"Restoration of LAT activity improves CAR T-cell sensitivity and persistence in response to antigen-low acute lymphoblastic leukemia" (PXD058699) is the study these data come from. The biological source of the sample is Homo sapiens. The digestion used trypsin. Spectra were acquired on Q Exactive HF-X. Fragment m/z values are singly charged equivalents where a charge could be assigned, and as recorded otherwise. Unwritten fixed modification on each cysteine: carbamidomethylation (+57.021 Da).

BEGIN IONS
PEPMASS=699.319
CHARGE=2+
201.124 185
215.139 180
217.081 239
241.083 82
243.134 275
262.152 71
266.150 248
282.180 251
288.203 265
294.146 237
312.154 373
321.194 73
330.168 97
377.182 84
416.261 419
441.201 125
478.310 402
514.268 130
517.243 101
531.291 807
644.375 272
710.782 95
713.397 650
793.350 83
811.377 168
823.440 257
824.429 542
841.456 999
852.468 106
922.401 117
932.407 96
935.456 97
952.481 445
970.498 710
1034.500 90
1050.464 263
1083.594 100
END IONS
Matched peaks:
201.124,internal-SL
215.139,internal-LE-CO
217.081,b2
243.134,internal-LE
288.203,y2
312.154,b3-H2O
330.168,b3
416.261,y3
441.201,b4-H2O
514.268,y4-NH3
531.291,y4
644.375,y5
713.397,y6-H3PO4
793.350,y6-H2O
811.377,y6
841.456,y7-H3PO4
922.401,y7-NH3
970.498,y8-H3PO4
1050.464,y8-H2O
1083.594,y9-H3PO4
Peptide call: ESLEQS[Phospho]IDQLR
Reliability: confident, 99%
Formula: C54H93N16O25P
Share of listed intensity explained: 66%
Cleavages seen: 7 of 10